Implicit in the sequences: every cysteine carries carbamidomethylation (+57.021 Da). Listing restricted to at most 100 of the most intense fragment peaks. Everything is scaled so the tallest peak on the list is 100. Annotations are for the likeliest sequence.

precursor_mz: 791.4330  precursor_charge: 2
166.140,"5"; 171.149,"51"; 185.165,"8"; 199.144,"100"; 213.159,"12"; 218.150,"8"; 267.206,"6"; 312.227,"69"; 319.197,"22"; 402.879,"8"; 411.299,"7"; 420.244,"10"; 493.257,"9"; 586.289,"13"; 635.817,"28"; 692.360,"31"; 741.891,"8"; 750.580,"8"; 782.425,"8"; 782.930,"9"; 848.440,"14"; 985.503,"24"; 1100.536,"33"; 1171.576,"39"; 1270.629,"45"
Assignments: 218.150 = y2 +AK; 319.197 = y3 +T; 420.244 = y4 +T; 848.440 = y8; 985.503 = y9 +H; 493.257 = y9(2+); 1100.536 = y10 +D; 1171.576 = y11 +A; 586.289 = y11(2+); 1270.629 = y12 +V; 635.817 = y12(2+); 692.360 = y13(2+) +I; 741.891 = y14(2+) +V; 199.144 = b2 +VV; 312.227 = b3 +I; 411.299 = b4 +V; 171.149 = a2; 782.425 = parent-H2O(2+); 782.930 = parent-NH3(2+); 185.165 = internal VI-CO; 213.159 = internal VI
Best candidate: VVIVADHQQTATTAK
Chance of being right: 99%
Chemical formula: C68H116N20O23; Calculated mass: 1580.8522 Da; Error: -0.5 ppm; Intensity explained: 95%; Cleavages seen: 10 of 14; Protein: NADH-quinone oxidoreductase subunit G (nuoG, Q9I0J6); Residues: 586-600; Taxon: Pseudomonas aeruginosa; Precursor neutral mass: 1580.851 Da; Order not shown by the fragments: Q8-A11, A14-K15

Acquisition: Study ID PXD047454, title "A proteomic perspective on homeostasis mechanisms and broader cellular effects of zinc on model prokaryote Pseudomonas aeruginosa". Biological source: Pseudomonas aeruginosa PAO1. Sample conditions: material: cells; medium: M9 minimal medium; time: 16 h (mid-log phase). The proteins were cleaved with trypsin. Data were collected on Q Exactive.